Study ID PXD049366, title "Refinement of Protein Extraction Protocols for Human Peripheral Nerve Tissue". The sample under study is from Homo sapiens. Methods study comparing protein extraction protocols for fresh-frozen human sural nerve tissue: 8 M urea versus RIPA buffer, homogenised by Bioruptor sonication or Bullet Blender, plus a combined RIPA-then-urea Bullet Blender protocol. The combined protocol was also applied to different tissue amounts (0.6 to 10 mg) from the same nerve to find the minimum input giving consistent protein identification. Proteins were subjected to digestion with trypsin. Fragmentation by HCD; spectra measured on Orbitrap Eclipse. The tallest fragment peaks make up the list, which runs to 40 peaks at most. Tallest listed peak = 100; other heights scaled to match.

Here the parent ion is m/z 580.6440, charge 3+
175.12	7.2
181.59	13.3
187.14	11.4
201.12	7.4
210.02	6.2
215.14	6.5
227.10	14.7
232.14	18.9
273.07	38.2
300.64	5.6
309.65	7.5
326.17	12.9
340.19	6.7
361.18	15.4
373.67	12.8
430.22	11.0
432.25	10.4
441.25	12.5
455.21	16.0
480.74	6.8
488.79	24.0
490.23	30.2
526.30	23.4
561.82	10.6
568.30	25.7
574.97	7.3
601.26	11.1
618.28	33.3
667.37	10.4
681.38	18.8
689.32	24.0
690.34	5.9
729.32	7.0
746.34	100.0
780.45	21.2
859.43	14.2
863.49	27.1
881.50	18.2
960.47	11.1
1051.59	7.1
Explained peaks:
  175.12 y1 +R
  232.14 y2 +G
  361.18 y3 +E
  490.23 y4 +E
  618.28 y5 +Q
  309.65 y5++
  689.32 y6 +A
  746.34 y7 +G
  373.67 y7++
  859.43 y8 +L
  430.22 y8++
  960.47 y9 +T
  480.74 y9++
  340.19 b3 +IPE
  568.30 b5 +VE
  681.38 b6 +L
  780.45 b7 +V
  881.50 b8 +T
  1051.59 b10 +LG
  601.26 y5-NH3
  300.64 y5-H2O++
  729.32 y7-NH3
  863.49 b8-H2O
  574.97 p-NH3+++
  187.14 internal-TL-CO
  201.12 internal-VT
  215.14 internal-TL
  227.10 internal-PE
  326.17 internal-PEV
  455.21 internal-PEVE
  667.37 internal-PEVELV
ID: IPEVELVTLGAQEEGR
Estimated confidence: 0.99
Competing matches: n/a
Chemical formula: C75H126N20O27; Calculated monoisotopic mass: 1738.9101 Da; Matched intensity: 78%; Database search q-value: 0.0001; Protein match: Periaxin (PRX, Q9BXM0); Taxon: Homo sapiens; Order not fixed by the main ion series: I1-E3, V4-E5